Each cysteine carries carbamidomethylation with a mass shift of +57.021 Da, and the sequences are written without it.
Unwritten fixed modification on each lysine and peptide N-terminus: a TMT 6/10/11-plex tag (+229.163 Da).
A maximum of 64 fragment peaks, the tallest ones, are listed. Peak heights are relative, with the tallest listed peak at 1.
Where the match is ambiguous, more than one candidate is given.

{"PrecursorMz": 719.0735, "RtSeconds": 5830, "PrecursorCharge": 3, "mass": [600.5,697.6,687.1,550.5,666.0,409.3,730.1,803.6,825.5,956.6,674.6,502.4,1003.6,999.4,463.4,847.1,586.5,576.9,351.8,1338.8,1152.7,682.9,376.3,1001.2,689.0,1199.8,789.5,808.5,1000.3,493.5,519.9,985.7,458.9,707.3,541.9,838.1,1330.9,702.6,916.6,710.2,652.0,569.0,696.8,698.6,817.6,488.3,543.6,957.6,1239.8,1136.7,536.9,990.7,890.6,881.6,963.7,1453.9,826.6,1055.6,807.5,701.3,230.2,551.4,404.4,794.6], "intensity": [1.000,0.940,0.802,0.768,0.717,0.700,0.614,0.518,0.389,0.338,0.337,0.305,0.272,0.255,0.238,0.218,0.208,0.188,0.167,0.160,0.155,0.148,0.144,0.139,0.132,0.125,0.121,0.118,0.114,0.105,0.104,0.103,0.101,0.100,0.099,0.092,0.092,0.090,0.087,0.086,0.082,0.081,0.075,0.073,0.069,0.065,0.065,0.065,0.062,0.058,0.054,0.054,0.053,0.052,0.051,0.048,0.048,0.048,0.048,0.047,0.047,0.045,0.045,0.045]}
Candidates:
1. KDDVSPVMQFSSK	confident, 99%
Molecular formula: C87[13C]12H162N19[15N]3O28S; Share of listed intensity explained: 77%; Bond coverage: 11 of 12; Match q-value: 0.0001; Protein's organism: Homo sapiens; Order not shown by the fragments: K1-D2
Interpreted peaks: 351.8 is b(2)^2 | 376.3 is y(1) | 409.3 is b(3)^2 | 458.9 is b(4)^2 | 463.4 is y(2) | 502.4 is b(5)^2 | 541.9 is b(6)-18^2 | 550.5 is y(3) | 551.4 is y(3) isotope | 576.9 is y(8)^2 | 600.5 is b(7)^2 | 666.0 is b(8)^2 | 674.6 is a(2) | 697.6 is y(4) | 698.6 is y(4) isotope | 702.6 is b(2) | 730.1 is b(9)^2 | 789.5 is a(3) | 794.6 is b(10)-18^2 | 803.6 is b(10)^2 | 807.5 is y(5)-18 | 808.5 is y(5)-17 | 817.6 is b(3) | 825.5 is y(5) | 826.6 is y(5) isotope | 838.1 is b(11)-18^2 | 847.1 is b(11)^2 | 881.6 is b(12)-18^2 | 890.6 is b(12)^2 | 916.6 is b(4) | 956.6 is y(6) | 957.6 is y(6) isotope | 985.7 is b(5)-18 | 1003.6 is b(5) | 1055.6 is y(7) | 1152.7 is y(8) | 1199.8 is b(7) | 1239.8 is y(9) | 1330.9 is b(8) | 1338.8 is y(10) | 1453.9 is y(11)

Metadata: Sample: Homo sapiens. The protease used was trypsin. For these measurements the instrument was Orbitrap Fusion Lumos and fragmentation was done by CID. Fragment masses are of low resolution, good to about 0.5 m/z.